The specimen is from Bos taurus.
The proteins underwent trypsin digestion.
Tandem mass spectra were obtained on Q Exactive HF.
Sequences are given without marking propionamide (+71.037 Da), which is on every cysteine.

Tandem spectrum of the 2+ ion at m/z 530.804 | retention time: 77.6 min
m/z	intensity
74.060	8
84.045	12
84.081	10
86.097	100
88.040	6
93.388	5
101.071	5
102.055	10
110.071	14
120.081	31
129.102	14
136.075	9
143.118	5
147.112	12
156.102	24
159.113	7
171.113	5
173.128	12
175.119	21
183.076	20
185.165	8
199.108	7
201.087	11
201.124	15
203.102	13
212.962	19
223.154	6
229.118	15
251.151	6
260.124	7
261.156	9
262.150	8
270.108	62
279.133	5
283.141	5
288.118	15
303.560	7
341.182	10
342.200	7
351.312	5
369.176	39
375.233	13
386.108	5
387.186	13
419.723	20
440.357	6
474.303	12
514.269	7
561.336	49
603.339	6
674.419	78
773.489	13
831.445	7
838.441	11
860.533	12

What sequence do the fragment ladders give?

Precursor neutral mass is 1059.593 Da (m/z 530.804, charge state 2+).

y series, C-terminal end first, starting from the mass of water plus a proton (19.018):
y1 175.119: +156.101 = R
y2 262.150: +87.031 = S
y3 375.233: +113.083 = L/I
y4 474.303: +99.070 = V
y5 561.336: +87.033 = S
y6 674.419: +113.083 = L/I
y7 773.489: +99.070 = V
From the final y ion to the whole peptide (MH+): 287.11 = tentatively C(+71.04) + L/I, or T + W, order unknown

b series, read from the N-terminus, starting from a proton (1.007):
b2 201.087: +200.080 = tentatively A + E, order unknown
b3 288.118: +87.031 = S
b4 387.186: +99.068 = V

Reading, N- to C-terminus: <200.080>SVLSVLSR (unresolved stretches are given as masses). L stands for leucine or isoleucine, which have the same mass.

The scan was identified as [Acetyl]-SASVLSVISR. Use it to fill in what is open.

Gap 200.080 -> [Acetyl]-SA (200.080)
Whole peptide: calculated 1059.592 Da, measured 1059.593.

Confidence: high
Fragment annotation: imm. L/I = 86.097 | y(6) = 674.419 | b(3)-H2O = 270.108 | y(5) = 561.336 | b(4)-H2O = 369.176 | y(1) = 175.119 | b(2)-H2O = 183.076 | b(3) = 288.118 | internal-LS = 201.124 | y(7) = 773.489 | y(3) = 375.233 | b(4) = 387.186 | internal-LS-CO = 173.128 | y(4) = 474.303 | b(2) = 201.087 | a(1) = 102.055 | y(2) = 262.150 | a(3) = 260.124